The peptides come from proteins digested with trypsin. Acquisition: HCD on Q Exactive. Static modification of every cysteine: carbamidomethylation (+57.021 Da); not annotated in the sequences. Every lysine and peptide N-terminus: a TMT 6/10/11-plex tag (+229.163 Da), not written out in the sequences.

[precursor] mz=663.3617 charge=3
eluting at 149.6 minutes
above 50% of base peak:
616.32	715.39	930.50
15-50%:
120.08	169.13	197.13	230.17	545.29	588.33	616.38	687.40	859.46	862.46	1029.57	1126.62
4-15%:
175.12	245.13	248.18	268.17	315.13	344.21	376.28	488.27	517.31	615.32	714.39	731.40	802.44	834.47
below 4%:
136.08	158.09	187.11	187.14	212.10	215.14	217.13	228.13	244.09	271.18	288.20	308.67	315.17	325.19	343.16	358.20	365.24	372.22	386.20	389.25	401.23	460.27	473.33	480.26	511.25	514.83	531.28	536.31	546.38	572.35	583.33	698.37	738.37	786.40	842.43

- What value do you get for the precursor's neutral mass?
  1987.063 Da = 3 × (m/z − 1.00728).

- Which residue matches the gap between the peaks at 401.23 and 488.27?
  The gap equals 87.04 and corresponds to serine (S), which has a residue mass of 87.03.

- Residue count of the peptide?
  18 residues.

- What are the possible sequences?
  1. NGSGAVFPVAGADVQTLR (99%)

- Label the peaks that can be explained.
  175.12 y1, 288.20 y2, 389.25 y3, 517.31 y4, 616.38 y5, 731.40 y6, 802.44 y7, 859.46 y8, 930.50 y9, 1029.57 y10, 1126.62 y11, 344.21 b1, 401.23 b2, 488.27 b3, 545.29 b4, 616.32 b5, 715.39 b6, 862.46 b7, 158.09 y1-NH3, 271.18 y2-NH3, 372.22 y3-NH3, 842.43 y8-NH3, 698.37 b6-NH3, 460.27 a3, 588.33 a5, 687.40 a6, 834.47 a7, 169.13 internal PV-CO, 187.14 internal TL-CO, 197.13 internal PV, 215.14 internal TL, 217.13 internal FP-CO, 228.13 internal VQ, 244.09 internal GAD, 245.13 internal FP, 268.17 internal PVA, 315.13 internal AGAD, 315.17 internal SGAV, 325.19 internal PVAG, 343.16 internal DVQ, 511.25 internal PVAGAD, 120.08 immonium F, 230.17 intact tag